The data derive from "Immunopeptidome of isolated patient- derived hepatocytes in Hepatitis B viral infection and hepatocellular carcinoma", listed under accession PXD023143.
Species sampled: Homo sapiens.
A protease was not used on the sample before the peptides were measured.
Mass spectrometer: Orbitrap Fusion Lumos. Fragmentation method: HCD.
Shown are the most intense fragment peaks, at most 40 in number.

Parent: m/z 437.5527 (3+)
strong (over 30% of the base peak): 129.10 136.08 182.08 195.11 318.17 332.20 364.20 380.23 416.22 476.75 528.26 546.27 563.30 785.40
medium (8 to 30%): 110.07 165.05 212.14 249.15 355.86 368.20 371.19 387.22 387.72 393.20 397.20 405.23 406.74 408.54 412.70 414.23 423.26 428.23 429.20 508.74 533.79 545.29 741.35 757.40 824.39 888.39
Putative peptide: RKPDEDM[+15.9949]KLY
Assignment confidence: 99%
Modified residues: oxidation on M7; Intensity explained: 21%; Protein: Nuclear pore complex protein Nup98-Nup96 (NUP98, P52948); Protein positions: 1206-1215; Taxon: Homo sapiens
What each peak is: imm. Y at 136.08, y1 at 182.08, b4^2 at 249.15, precursor-CH4SO^3 at 416.22, y3 at 423.26, b8^2 at 508.74, b6 at 741.35, b7-CH4SO at 824.39, b7 at 888.39